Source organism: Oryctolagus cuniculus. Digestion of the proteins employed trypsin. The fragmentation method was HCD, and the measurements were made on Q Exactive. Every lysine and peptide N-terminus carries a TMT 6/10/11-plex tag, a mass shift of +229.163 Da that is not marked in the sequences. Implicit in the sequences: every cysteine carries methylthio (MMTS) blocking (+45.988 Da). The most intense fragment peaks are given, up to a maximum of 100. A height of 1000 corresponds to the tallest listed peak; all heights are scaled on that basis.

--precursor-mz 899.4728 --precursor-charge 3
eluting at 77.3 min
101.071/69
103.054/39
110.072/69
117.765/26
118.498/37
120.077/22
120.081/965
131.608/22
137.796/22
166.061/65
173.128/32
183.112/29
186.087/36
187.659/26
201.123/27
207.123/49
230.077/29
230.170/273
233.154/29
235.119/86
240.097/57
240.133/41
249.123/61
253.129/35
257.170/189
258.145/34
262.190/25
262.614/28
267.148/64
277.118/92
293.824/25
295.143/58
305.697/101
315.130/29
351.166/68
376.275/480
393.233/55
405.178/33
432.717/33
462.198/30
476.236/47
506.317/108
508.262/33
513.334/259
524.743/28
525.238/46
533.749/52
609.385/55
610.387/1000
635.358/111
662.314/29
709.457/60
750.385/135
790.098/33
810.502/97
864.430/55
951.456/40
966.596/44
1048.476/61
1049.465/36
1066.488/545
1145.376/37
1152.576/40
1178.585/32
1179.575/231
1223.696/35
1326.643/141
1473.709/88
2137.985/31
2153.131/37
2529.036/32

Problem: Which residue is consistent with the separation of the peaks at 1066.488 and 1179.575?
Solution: Gap 113.087: leucine or isoleucine (L/I), residue mass 113.084.

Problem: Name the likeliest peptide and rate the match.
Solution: YLEDNSDLFFEQGVTVPHK
How sure: firm

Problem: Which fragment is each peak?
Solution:
immonium Q 101.071
immonium H 110.072
immonium F 120.081
int(VT-CO) 173.128
int(VT-H2O) 183.112
int(QG) 186.087
int(VT) 201.123
int(PH-CO) 207.123
int(DN) 230.077
whole tag 230.170
int(PH) 235.119
int(GVT-H2O) 240.133
int(FE-CO) 249.123
y2++ 257.170
int(GVT) 258.145
int(FF-CO) 267.148
int(FE) 277.118
int(FF) 295.143
y3++ 305.697
int(EQG) 315.130
y1 376.275
b1 393.233
int(FEQ) 405.178
int(FEQG) 462.198
b2 506.317
y2 513.334
y3 610.387
b3 635.358
y4 709.457
b4 750.385
y5 810.502
b5 864.430
b6 951.456
y7 966.596
b7-H2O 1048.476
b7-NH3 1049.465
b7 1066.488
b8 1179.575
y9 1223.696
b9 1326.643
b10 1473.709

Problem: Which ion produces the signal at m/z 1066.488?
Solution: The ion observed at m/z 1066.488 is b7. It represents the first 7 residues (YLEDNSD), charge 1+.

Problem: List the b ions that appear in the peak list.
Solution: b1, b2, b3, b4, b5, b6, b7, b8, b9 and b10.